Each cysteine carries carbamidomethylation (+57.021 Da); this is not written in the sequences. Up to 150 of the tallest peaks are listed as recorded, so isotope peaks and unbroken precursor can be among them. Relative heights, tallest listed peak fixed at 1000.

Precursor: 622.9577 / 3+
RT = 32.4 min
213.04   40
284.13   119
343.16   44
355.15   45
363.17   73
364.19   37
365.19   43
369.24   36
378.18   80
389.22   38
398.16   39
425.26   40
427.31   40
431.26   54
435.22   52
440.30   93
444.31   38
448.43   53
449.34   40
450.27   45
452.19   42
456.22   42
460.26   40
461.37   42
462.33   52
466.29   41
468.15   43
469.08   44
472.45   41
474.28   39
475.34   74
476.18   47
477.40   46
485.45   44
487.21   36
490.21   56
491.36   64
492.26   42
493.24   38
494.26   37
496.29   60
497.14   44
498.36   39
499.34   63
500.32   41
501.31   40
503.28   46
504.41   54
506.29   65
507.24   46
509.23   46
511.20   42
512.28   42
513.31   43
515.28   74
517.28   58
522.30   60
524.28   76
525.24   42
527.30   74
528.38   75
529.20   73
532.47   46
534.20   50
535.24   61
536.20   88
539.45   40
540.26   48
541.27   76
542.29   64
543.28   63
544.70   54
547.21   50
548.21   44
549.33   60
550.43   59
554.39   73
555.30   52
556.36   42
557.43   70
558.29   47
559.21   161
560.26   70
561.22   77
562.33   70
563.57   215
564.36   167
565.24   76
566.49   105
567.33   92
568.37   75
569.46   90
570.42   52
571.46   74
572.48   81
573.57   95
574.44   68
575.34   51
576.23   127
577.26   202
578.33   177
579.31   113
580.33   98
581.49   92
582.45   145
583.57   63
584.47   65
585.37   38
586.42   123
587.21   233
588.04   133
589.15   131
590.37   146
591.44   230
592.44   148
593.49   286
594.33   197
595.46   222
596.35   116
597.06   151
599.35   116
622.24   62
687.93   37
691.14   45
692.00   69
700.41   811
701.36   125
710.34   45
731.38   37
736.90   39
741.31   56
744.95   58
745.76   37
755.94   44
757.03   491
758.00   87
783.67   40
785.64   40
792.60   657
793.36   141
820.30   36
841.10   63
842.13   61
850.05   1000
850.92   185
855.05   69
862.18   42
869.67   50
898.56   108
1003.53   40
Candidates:
- APDAICLPNRHEDCAK (prob. 99%)
Modifications: only the fixed ones; Calculated mass: 1865.8513 Da; Precursor error: +0.0 ppm; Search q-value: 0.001; Source protein: Alkylglycerone-phosphate synthase (TCDM_06263, V5BCB2); Position in protein: 129-144; Protein's organism: Trypanosoma cruzi; Residues the ladder does not order: C6-D13, C14-K16
Fragment assignments: 850.05 = y14^2; 700.41 = y11^2; 792.60 = y13^2; 757.03 = y12^2; 284.13 = b3; 898.56 = y15^2; 440.30 = a5; 378.18 = y3; 355.15 = b4

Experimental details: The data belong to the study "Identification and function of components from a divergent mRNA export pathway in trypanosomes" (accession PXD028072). This one is from Trypanosoma cruzi Dm28c. Sample details: strain: Dm28c; genotype: wild type. Protein digestion was performed with trypsin. Acquired on LTQ Orbitrap XL ETD. Fragment tolerance: 0.5 m/z.